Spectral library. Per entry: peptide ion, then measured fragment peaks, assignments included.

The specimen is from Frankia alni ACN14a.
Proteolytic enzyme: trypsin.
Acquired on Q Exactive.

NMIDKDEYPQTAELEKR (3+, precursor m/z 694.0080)
BEGIN PEAKS
170.092, int 71
175.119, int 83 y1
218.095, int 58 a2
219.149, int 14
226.119, int 44 internal PQ
245.128, int 14
246.090, int 53 b2
272.172, int 15
290.150, int 25
299.171, int 21
303.214, int 47 y2
331.219, int 14
359.174, int 30 b3
419.714, int 19
423.737, int 14 y7^2
508.289, int 30
518.775, int 32
527.285, int 17 y9-H2O^2
536.299, int 48 y9^2
545.341, int 25 y4
587.282, int 37
651.261, int 15
659.350, int 15
674.383, int 40 y5
676.343, int 16
745.417, int 58 y6
760.383, int 15
764.347, int 14
846.485, int 91
861.429, int 25 y14^2
909.430, int 16
910.409, int 18
917.962, int 21 y15^2
957.502, int 21 y8-NH3
974.535, int 32 y8
996.440, int 21
997.439, int 57
1009.433, int 48 b8
1071.578, int 100 y9
1096.508, int 24
END PEAKS
Match probability: 0.99

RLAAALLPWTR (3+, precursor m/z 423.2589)
BEGIN PEAKS
102.055, int 4
112.087, int 5 immonium R-NH3
120.081, int 8
125.071, int 5
129.103, int 15
130.065, int 8
147.113, int 5
158.092, int 4 y1-NH3
175.119, int 26 y1
185.165, int 5
256.144, int 8 internal PW-CO
262.140, int 7
271.212, int 5
276.167, int 9 y2
280.153, int 40 y4^2
284.138, int 9 internal PW
288.202, int 9
329.192, int 6
341.217, int 7
361.208, int 5
383.526, int 12
387.863, int 8
388.195, int 11
394.525, int 5
399.235, int 10
412.265, int 5 b4
417.246, int 11
455.309, int 9 a5
462.246, int 23 y3
462.733, int 18
483.304, int 48 b5
490.241, int 4
542.279, int 7
547.788, int 7
559.299, int 100 y4
568.393, int 40 a6
596.388, int 80 b6
672.382, int 6 y5
681.480, int 14 a7
709.471, int 10 b7
END PEAKS
Match probability: 0.99

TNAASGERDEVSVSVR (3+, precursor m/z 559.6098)
BEGIN PEAKS
120.081, int 6
129.066, int 14
129.102, int 30
145.097, int 8
155.082, int 7
158.092, int 7 y1-NH3
171.077, int 7
173.093, int 7
175.119, int 34 y1
199.071, int 7 b2-NH3
216.098, int 48 b2
242.113, int 12
259.140, int 9 a3
269.125, int 6 b3-H2O
270.107, int 7 b3-NH3
287.135, int 21 b3
313.151, int 18
361.221, int 7 y3
459.232, int 5
494.749, int 10
523.784, int 9 y9^2
542.326, int 7
547.321, int 15 y5
568.283, int 9
593.322, int 9
603.804, int 13
616.815, int 23 y11^2
646.386, int 8 y6
660.331, int 87 y12^2
666.856, int 11
668.325, int 14
687.341, int 5 y13-NH3^2
695.850, int 73 y13^2
717.379, int 12
722.370, int 7 y14-H2O^2
731.369, int 100 y14^2
752.899, int 14
753.400, int 16
779.872, int 7 y15-NH3^2
788.391, int 15 y15^2
END PEAKS
Match probability: 0.99

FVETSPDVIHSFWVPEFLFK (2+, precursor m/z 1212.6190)
BEGIN PEAKS
175.119, int 20
199.181, int 9
201.123, int 9 internal VE-CO
213.087, int 15 internal PD
219.150, int 33 a2
227.103, int 23 internal PE
227.176, int 13
229.119, int 10 internal VE
247.144, int 25 b2
294.181, int 39 y2
300.120, int 9 internal SPD
312.156, int 16 internal PDV
374.171, int 33 internal PEF
376.188, int 13 b3
407.266, int 16 y3
487.257, int 16 internal PEFL
501.312, int 10
546.254, int 12 b5-H2O
554.336, int 19 y4
634.326, int 9 internal PEFLF
657.315, int 12
713.385, int 12
770.398, int 9
780.431, int 100 y6
879.507, int 15 y7
930.992, int 10 y15^2
982.475, int 8
1065.582, int 11 y8
1081.549, int 23
1100.556, int 16
1125.560, int 13 b10
1293.604, int 15
1299.674, int 19 y10
1359.665, int 9 b12
1436.743, int 23 y11
1468.737, int 8
1545.752, int 16 b13
1549.806, int 13
1644.808, int 35 b14
1860.979, int 14 y15
END PEAKS
Match probability: 0.99

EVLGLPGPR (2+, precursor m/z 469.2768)
BEGIN PEAKS
70.066, int 29 immonium P
72.082, int 27 immonium V
86.097, int 100 immonium L/I
102.056, int 6 a1
110.072, int 8
120.081, int 10
129.103, int 7
130.065, int 13
136.076, int 6
143.118, int 5 internal LG-CO
159.092, int 24
170.060, int 16
171.112, int 6 internal LG
175.119, int 22 y1
183.113, int 14
183.149, int 6
185.165, int 11 internal VL-CO
199.181, int 5
201.124, int 52 a2
213.160, int 6 internal VL
213.626, int 9 y4^2
229.118, int 18 b2
255.146, int 6 y2-NH3
272.172, int 9 y2
284.101, int 6
324.192, int 21 b3-H2O
381.213, int 15 b4-H2O
409.220, int 11 y4-NH3
412.736, int 7
426.246, int 77 y4
428.262, int 12
461.249, int 6
590.290, int 9
596.352, int 33 y6
638.404, int 8
646.835, int 6
695.425, int 9
709.436, int 32 y7
727.409, int 6
752.442, int 19
END PEAKS
Match probability: 0.99